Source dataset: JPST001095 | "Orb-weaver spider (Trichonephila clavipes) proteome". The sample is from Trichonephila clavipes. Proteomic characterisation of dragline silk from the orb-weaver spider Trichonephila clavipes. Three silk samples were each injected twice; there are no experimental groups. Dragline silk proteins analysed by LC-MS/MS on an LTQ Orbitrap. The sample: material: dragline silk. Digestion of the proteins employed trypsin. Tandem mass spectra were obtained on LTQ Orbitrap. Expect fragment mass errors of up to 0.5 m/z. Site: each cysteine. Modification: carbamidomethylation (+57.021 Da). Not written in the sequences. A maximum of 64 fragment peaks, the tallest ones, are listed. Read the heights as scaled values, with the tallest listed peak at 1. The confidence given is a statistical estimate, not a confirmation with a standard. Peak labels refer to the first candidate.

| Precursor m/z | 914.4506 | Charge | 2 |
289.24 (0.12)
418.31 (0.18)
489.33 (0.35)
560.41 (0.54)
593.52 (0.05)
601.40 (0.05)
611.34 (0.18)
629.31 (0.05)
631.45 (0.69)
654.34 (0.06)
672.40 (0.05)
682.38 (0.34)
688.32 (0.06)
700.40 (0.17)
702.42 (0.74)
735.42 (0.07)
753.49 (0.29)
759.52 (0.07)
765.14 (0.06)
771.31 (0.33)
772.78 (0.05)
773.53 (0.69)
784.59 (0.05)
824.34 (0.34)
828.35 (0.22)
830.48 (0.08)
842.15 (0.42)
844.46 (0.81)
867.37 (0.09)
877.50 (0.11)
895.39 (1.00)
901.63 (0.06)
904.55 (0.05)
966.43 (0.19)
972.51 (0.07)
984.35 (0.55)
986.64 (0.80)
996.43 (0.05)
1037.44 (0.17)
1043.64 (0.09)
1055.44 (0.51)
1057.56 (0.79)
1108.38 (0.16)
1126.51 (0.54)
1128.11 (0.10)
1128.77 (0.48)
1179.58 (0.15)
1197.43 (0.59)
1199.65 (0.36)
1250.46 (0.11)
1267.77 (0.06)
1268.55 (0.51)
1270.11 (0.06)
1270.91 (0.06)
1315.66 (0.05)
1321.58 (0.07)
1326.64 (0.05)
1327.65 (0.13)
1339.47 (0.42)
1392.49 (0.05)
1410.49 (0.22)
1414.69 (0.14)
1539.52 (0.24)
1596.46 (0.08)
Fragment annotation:
mz,ion
418.31,y4
489.33,y5 +A
560.41,y6 +A
631.45,y7 +A
702.42,y8 +A
773.53,y9 +A
844.46,y10 +A
986.64,y12 +AA
1057.56,y13 +A
1128.77,y14 +A
593.52,y15++ +G
700.40,b8
771.31,b9 +A
842.15,b10 +A
984.35,b12 +AA
1055.44,b13 +A
1126.51,b14 +A
1197.43,b15 +A
1268.55,b16 +A
1339.47,b17 +A
1410.49,b18 +A
682.38,b8-H2O
753.49,b9-H2O
824.34,b10-H2O
895.39,b11-H2O
966.43,b12-H2O
1037.44,b13-H2O
1108.38,b14-H2O
1179.58,b15-H2O
1250.46,b16-H2O
1321.58,b17-H2O
1392.49,b18-H2O
672.40,a8
First choice: LGRGGDSGAAAAAAAAAAADGR
Confidence in the match: 98%
PTMs: none
Elemental formula: C72H122N28O28
Theoretical neutral mass: 1826.8983 Da
Precursor error: -6.4 ppm
Bond coverage: 11 of 21
Source protein: Major ampullate spidroin 3B variant 3 (MaSp3B3, A0A8X6WIM3)
Protein positions: 1657-1678
Taxon: Trichonephila clavipes
Cleavage: one end was not made by the enzyme
Order taken from the database: L1-S7, A19-R22